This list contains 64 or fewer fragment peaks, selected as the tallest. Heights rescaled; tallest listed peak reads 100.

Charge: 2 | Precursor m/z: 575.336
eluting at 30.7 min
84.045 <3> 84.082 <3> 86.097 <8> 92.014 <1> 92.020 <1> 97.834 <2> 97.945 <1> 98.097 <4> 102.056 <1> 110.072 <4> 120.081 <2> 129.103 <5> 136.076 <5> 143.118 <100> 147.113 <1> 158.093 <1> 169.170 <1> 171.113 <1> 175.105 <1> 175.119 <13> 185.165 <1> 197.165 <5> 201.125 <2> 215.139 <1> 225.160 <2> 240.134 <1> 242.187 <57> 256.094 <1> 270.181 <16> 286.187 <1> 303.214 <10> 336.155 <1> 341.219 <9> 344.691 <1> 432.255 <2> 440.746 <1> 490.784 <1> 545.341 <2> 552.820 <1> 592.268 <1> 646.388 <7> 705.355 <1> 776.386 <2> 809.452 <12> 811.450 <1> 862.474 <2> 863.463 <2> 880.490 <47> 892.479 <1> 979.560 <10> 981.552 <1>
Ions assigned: 84.05 (E-H2O immonium), 84.08 (K-NH3 immonium), 86.10 (L/I immonium), 102.06 (E immonium), 136.08 (Y immonium), 143.12 (a1+), 158.09 (y1-NH3+), 171.11 (b1+), 175.12 (y1+), 215.14 (int(TI)), 242.19 (a2+), 270.18 (b2+), 286.19 (y2-NH3+), 303.21 (y2+), 336.16 (int(AYT)), 341.22 (b3+), 432.26 (y3+), 440.75 (y7++), 545.34 (y4+), 646.39 (y5+), 809.45 (y6+), 862.47 (y7-H2O+), 863.46 (y7-NH3+), 880.49 (y7+), 979.56 (y8+)
Rank 1: [+57.0215]-IVAYTIEKR
Confidence: fair
Neutral mass: 1148.657 Da

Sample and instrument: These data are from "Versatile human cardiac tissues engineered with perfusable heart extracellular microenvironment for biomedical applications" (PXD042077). The sample analysed here came from Sus scrofa domesticus. Porcine hearts decellularized and processed to ECM hydrogel; bottom-up proteomics digestion; LC-MS/MS on Q Exactive HF. The sample: material: decellularized heart extracellular matrix hydrogel. Proteolytic enzyme: trypsin. The instrument in this experiment was Q Exactive HF; ions were fragmented by HCD.